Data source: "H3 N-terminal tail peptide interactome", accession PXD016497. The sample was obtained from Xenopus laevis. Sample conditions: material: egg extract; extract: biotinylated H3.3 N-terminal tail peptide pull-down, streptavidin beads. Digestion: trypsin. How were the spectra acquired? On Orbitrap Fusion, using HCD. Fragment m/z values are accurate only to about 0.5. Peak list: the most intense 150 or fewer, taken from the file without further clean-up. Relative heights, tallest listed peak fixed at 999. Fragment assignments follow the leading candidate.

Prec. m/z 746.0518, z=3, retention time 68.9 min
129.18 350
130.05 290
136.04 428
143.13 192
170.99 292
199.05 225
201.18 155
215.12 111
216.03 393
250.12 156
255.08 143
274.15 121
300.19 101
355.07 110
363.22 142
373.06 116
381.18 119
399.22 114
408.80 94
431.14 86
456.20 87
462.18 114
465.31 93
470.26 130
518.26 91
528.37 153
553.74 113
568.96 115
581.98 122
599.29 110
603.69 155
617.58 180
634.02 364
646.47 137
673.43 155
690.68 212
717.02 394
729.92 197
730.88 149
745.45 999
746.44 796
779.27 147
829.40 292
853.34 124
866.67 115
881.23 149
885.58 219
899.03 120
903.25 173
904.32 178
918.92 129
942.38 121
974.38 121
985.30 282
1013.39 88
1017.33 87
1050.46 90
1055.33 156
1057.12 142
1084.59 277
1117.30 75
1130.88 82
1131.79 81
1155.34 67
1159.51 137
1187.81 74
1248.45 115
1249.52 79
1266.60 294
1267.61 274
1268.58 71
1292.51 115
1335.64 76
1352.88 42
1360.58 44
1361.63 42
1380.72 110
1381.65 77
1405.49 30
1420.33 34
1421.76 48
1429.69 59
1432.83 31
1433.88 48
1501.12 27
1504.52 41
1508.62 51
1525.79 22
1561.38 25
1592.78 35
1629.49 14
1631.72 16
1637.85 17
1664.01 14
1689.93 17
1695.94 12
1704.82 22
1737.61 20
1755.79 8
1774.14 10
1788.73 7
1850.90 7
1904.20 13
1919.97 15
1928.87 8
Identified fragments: b2 = 216.03; y11++ = 634.02; y1-H2O = 129.18; y11 = 1266.60; y11 isotope = 1267.61; y12++ = 690.68; y16+++ = 617.58; y2 = 250.12; y9 = 1055.33; y9++ = 528.37; b16++ = 881.23; b3-H2O = 255.08; y3 = 363.22; a9 = 942.38; y12 = 1380.72; b10-NH3 = 1050.46; y12 isotope = 1381.65; y14 = 1592.78; y15-NH3 = 1704.82; y16 = 1850.90
Putative peptide: NTGLEEVLNPNSQNLHIICK [highly likely]
PTMs: none
Precursor mass error: +0.8 ppm
Matched intensity: 24%
Backbone bonds with an ion: 9 of 19
Protein: Velo1 splice variant 1 (Q7T225)
Location: 218-237